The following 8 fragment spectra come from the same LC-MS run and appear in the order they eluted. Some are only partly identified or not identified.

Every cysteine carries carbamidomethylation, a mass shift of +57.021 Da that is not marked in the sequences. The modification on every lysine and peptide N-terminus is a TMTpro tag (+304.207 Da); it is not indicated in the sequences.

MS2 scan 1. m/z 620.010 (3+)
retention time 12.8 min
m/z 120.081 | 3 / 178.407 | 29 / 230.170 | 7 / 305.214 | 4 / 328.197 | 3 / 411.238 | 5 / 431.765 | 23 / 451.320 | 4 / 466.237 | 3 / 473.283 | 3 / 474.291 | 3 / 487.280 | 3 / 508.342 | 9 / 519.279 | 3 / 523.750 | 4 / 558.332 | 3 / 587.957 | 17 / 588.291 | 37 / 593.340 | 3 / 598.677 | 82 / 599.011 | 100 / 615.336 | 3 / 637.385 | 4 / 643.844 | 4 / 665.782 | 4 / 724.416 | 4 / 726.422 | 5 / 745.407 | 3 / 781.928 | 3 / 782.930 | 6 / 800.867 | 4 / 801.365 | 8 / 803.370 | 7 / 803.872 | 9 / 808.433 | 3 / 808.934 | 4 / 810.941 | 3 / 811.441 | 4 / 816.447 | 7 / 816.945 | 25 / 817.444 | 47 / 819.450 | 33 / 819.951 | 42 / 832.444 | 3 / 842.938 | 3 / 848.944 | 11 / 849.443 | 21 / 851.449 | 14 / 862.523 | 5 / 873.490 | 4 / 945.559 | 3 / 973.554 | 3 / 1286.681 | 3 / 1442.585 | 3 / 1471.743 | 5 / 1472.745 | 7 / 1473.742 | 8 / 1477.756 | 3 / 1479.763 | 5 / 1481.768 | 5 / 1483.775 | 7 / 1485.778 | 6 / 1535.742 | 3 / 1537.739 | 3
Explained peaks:
parent-64^3+ isotope 599.011
parent-64^3+ 598.677
y2 508.342
y5^2+ 411.238
b4-17 726.422
y4 724.416
y1 451.320
b5-17 873.490
y3 637.385
intact tag 305.214
b6^2+ 519.279
immonium F 120.081
b6-64 973.554
b2-17 558.332
b9-64 1286.681
b3-17^2+ 328.197
Top hit: NRPAFM[Oxidation]PSEGK, 85%
Modifications: oxidation on M6 | Molecular formula: C69[13C]14H134N18[15N]4O23S | Share of listed intensity explained: 34% | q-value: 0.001 | Order taken from the database: N1-M6

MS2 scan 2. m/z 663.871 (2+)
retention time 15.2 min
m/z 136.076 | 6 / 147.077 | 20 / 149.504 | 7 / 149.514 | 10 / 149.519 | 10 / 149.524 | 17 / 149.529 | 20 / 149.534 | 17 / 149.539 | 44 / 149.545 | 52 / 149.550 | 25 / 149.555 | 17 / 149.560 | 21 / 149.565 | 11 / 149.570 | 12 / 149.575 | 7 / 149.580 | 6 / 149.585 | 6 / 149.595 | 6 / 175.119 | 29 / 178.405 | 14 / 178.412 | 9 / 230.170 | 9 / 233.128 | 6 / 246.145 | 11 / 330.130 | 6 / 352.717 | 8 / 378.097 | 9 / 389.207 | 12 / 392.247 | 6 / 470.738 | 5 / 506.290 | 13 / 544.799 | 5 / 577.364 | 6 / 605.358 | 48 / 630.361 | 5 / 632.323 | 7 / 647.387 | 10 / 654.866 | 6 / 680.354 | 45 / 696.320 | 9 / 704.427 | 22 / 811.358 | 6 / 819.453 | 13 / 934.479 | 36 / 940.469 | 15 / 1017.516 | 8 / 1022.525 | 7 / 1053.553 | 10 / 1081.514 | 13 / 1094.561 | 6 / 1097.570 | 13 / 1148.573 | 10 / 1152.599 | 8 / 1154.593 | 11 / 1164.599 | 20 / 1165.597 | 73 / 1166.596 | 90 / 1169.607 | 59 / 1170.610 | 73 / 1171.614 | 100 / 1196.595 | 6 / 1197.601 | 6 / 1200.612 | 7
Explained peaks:
b4 680.354
y1 175.119
b6 940.469
b7 1053.553
y5 647.387
parent-18^2+ 654.866
b1 392.247
immonium Y 136.076
y5-17 630.361
Top hit: SSSNPYLVR, 75%

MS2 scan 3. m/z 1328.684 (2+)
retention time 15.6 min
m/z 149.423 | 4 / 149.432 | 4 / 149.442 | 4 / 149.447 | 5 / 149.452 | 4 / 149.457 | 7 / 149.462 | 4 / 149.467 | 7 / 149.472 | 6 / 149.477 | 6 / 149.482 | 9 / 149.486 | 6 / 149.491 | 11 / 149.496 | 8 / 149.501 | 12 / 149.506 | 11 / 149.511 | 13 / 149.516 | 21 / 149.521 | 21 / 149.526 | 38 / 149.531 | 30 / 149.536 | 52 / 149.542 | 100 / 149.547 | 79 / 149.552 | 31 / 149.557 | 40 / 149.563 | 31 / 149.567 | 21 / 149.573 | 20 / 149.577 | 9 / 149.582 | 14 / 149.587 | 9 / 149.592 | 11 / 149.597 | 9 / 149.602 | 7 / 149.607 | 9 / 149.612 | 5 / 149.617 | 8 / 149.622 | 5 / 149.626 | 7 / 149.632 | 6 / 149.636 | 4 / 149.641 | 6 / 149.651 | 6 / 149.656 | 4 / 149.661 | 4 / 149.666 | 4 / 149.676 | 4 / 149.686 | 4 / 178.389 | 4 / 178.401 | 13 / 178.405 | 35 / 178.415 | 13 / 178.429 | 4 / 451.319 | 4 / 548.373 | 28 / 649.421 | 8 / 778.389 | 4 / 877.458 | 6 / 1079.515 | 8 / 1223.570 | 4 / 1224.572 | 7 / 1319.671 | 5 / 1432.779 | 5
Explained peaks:
y2 548.373
b7 1079.515
y3 649.421
b9 isotope 1224.572
b5 877.458
b4 778.389
b9 1223.570
y1 451.319
Top hit: TEENVSDGSPNAGSVEQTPK as its M+2 isotope, 65%

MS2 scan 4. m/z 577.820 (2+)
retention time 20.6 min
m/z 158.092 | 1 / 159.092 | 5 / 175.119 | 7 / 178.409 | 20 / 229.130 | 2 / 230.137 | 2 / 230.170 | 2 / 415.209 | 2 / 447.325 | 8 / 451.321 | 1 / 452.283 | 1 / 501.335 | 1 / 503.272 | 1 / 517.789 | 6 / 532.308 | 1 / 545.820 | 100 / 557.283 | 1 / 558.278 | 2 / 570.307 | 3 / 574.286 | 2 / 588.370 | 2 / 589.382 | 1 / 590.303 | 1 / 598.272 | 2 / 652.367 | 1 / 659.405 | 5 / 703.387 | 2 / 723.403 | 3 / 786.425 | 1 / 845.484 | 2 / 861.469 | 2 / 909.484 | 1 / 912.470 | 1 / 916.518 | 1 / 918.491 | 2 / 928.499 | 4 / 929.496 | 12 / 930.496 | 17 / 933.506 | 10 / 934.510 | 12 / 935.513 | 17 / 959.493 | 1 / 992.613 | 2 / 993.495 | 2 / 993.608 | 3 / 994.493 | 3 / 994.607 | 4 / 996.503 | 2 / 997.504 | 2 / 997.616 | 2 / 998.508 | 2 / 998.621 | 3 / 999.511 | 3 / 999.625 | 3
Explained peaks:
parent-64^2+ 545.820
y1 175.119
b4-64 659.405
immonium W 159.092
b4 723.403
y6 703.387
y2-17 229.130
y3-17 415.209
b5-64 845.484
b3-64 588.370
y4 503.272
y5 590.303
y1-17 158.092
b5 909.484
b6-64 916.518
b3 652.367
b2-64 501.335
Top hit: M[Oxidation]ISAWAR, 90%
Modifications: oxidation on M1 | Molecular formula: C45[13C]7H84N12[15N]2O13S | Share of listed intensity explained: 46% | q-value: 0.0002 | Protein's organism: Homo sapiens | Order taken from the database: none

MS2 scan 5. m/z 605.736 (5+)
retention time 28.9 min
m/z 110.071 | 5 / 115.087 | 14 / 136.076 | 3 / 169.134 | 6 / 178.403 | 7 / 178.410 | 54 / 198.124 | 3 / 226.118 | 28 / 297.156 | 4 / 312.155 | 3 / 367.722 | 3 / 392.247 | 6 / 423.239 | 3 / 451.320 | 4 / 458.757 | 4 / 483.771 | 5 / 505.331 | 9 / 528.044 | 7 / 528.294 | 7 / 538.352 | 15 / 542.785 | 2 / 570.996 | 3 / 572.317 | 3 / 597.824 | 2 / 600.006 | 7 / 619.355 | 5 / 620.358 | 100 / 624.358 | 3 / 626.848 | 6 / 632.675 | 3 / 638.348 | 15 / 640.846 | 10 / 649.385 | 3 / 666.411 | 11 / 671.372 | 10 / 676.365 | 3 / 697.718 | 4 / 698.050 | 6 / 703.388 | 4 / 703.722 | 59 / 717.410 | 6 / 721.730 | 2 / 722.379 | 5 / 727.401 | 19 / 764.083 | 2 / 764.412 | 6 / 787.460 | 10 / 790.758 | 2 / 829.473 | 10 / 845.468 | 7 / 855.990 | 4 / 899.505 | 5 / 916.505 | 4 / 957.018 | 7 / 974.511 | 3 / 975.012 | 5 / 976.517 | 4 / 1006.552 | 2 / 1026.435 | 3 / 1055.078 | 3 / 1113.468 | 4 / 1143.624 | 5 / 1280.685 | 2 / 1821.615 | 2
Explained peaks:
b3 620.358
y16^3+ 703.722
PQ internal 226.118
y17^3+ 727.401
y2 538.352
y14^3+ 638.348
y3 666.411
y11^2+ 787.460
y15^3+ 671.372
y4 829.473
b2 505.331
y13^3+ 600.006
y14^2+ 957.018
b5 845.468
b1 392.247
b4 717.410
y5^2+ 483.771
immonium H 110.071
y13^2+ 899.505
b6 916.505
PQA internal 297.156
y12^2+ 855.990
y1 451.320
y8^2+ 624.358
PQ-28 internal 198.124
y3-17 649.385
immonium Y 136.076
y12^3+ 570.996
y16^2+ 1055.078
PVD internal 312.155
y15^2+ 1006.552
Top hit: SLDPQAPVDSHGLRPALHYQSK, 99%
Modifications: only the fixed ones | Molecular formula: C122[13C]14H216N34[15N]4O39 | Share of listed intensity explained: 65% | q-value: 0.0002 | Protein's organism: Homo sapiens | Order taken from the database: G12-R14, P15-L17

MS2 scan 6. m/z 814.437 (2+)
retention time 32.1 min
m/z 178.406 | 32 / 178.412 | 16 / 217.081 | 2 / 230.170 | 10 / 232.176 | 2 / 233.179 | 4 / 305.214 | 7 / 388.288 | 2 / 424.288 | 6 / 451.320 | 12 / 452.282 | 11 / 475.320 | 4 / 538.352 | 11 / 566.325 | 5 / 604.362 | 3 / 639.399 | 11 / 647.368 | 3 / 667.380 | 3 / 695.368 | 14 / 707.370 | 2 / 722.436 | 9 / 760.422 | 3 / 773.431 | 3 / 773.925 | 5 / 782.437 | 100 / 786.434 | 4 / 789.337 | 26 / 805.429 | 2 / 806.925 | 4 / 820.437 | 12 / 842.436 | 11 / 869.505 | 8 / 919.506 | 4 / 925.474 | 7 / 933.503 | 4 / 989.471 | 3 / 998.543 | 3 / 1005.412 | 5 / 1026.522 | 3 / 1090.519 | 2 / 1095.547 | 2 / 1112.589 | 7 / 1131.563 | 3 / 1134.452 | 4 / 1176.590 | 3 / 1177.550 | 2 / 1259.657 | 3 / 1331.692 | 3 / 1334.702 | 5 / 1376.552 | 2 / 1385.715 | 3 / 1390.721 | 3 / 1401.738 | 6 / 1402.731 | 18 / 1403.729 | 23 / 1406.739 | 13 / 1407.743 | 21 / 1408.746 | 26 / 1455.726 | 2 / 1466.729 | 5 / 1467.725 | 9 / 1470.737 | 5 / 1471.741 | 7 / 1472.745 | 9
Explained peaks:
parent-64^2+ 782.437
b3 695.368
y1 451.320
b4 842.436
y2 538.352
y3 639.399
b1 452.282
y4-64 722.436
y5-64 869.505
y7-64 1112.589
intact tag 305.214
b5-64 925.474
a1 424.288
b2 566.325
y4 786.434
y5 933.503
y7 1176.590
b5 989.471
b6-64 1026.522
y6-64 998.543
b7 1177.550
parent-18^2+ 805.429
b6 1090.519
Top hit: FNEFM[Oxidation]TSK, 99%
Modifications: oxidation on M5 | Molecular formula: C61[13C]14H116N12[15N]4O21S | Share of listed intensity explained: 43% | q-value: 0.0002 | Protein's organism: Homo sapiens | Order taken from the database: none

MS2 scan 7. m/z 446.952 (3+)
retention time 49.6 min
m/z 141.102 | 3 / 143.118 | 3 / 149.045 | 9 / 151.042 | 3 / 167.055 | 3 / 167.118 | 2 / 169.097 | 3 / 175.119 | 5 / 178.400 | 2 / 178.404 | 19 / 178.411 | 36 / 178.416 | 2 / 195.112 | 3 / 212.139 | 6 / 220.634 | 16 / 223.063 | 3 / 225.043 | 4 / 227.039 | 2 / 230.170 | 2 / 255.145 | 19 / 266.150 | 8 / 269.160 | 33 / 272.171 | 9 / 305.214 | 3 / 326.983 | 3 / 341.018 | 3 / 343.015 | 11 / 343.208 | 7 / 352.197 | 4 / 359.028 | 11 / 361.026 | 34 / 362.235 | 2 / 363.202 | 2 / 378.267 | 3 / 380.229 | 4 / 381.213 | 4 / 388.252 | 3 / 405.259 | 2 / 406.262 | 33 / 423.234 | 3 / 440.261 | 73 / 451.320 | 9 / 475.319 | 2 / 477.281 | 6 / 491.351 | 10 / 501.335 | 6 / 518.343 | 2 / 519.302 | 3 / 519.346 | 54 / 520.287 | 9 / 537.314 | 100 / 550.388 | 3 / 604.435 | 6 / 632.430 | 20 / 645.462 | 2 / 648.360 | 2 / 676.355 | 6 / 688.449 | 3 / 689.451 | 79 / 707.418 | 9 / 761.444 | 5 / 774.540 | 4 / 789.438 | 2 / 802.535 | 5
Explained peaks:
y5 537.314
b4 689.451
y4 440.261
b2 519.346
y5^2+ 269.160
b1 406.262
b3 632.430
y2-17 255.145
y4^2+ 220.634
a2 491.351
y5-17 520.287
y7 707.418
y2 272.171
PPA internal 266.150
y3 343.208
b2-18 501.335
a3 604.435
y1 175.119
b5 802.535
a5 774.540
y4-17 423.234
intact tag 305.214
PP internal 195.112
PA internal 169.097
PA-28 internal 141.102
a1 378.267
PPAP internal 363.202
PP-28 internal 167.118
Top hit: TLIGIPPAPR, 99%
Modifications: only the fixed ones | Molecular formula: C56[13C]7H108N14[15N]2O15 | Share of listed intensity explained: 71% | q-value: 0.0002 | Protein's organism: Homo sapiens | Order taken from the database: none

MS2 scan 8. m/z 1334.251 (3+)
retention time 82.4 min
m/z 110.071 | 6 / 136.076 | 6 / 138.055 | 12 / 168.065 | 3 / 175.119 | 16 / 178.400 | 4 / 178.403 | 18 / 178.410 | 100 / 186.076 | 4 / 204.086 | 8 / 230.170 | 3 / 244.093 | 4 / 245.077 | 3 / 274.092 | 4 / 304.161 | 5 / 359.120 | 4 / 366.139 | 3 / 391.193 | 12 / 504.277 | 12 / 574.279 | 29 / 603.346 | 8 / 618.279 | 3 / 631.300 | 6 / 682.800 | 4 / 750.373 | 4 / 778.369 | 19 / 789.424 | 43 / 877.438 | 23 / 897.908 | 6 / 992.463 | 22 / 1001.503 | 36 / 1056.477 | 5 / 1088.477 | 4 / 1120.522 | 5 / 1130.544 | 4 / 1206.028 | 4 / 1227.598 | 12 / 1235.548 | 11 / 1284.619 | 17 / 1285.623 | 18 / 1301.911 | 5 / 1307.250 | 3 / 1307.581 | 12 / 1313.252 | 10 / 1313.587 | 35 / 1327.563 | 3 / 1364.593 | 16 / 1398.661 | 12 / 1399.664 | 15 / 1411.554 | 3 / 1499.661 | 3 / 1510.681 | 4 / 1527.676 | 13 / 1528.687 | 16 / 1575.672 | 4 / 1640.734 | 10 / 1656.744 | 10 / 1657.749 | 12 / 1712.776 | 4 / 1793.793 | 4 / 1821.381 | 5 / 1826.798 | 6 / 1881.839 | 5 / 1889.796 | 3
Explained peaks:
y6 789.424
y8 1001.503
b3 574.279
b6 877.438
b7 992.463
b5 778.369
y11 isotope 1285.623
y11 1284.619
y1 175.119
b10 1364.593
y12 isotope 1399.664
y4 504.277
y10 1227.598
y12 1398.661
y14 isotope 1657.749
y3 391.193
b9 1235.548
y14 1656.744
b12 1640.734
y5 603.346
immonium Y 136.076
b14 1826.798
b4 631.300
immonium H 110.071
b8 1120.522
y2 304.161
y15 1793.793
DQ internal 244.093
DQD internal 359.120
y13-17 1510.681
a5 750.373
y9 1130.544
DE internal 245.077
Top hit: N[Ammonia-loss]GDGFVDQDEYIADM[Oxidation]FSHEENGPEPDWVLSER, 70%

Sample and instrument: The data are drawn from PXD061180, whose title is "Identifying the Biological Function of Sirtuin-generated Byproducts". The biological material was derived from Homo sapiens. Sample conditions: strain: HCT116; material: cell lysate; extract: soluble fraction after 48-58 °C heat gradient; multiplexed treatments: water control, O-acetyl-ADP-ribose, ADP-ribose, nicotinamide, NAD, AMP (1 mM each). Proteins were cut into peptides with trypsin. Precursors were fragmented using HCD; instrument: Orbitrap Fusion Lumos.